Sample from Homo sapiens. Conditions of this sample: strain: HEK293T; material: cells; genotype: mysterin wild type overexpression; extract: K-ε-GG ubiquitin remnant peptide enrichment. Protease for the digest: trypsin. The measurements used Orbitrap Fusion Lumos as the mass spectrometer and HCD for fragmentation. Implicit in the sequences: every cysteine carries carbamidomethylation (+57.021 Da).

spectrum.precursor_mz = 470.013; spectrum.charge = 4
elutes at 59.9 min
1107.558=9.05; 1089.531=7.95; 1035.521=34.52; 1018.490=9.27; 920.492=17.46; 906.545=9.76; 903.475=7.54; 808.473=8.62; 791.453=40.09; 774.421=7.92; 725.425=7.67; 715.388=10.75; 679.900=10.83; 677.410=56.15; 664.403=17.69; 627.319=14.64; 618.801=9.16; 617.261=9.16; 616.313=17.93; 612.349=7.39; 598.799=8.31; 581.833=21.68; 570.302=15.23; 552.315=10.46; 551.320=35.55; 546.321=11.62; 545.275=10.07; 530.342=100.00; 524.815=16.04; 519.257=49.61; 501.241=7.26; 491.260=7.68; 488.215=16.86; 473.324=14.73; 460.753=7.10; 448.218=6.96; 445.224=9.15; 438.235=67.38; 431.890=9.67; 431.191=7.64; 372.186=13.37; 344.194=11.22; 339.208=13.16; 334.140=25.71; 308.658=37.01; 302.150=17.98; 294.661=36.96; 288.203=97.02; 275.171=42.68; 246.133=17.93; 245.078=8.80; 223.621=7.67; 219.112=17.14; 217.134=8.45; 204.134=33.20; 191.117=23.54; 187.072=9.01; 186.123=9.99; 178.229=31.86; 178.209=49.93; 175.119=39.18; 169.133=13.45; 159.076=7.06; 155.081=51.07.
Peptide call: GKDAFPVAGQK[GG]LIYAGK (prob. 99%)
Mods: a diglycine remnant of ubiquitin on K11; Chemical formula: C86H137N23O24; Calculated mass: 1876.0207 Da; Cleavages seen: 12 of 16; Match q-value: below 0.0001; From protein: UV excision repair protein RAD23 homolog B (RAD23B, P54727); Position in protein: 35-51; Species: Homo sapiens; Measured neutral mass: 1876.023 Da
Matched peaks: 438.24 [y4]; 519.26 [b5]; 275.17 [y3]; 308.66 [b6 2+]; 551.32 [y5]; 204.13 [y2]; 334.14 [int(DAF)]; 581.83 [y10 2+]; 616.31 [b6]; 664.40 [y6]; 372.19 [b4]; 546.32 [y9 2+]; 344.19 [a4]; 679.90 [y12 2+]; 715.39 [b7]; 186.12 [b2]; 906.55 [y7]; 598.80 [b11-NH3 2+]; 491.26 [a5]; 431.19 [int(DAFP)]; 501.24 [b5-H2O]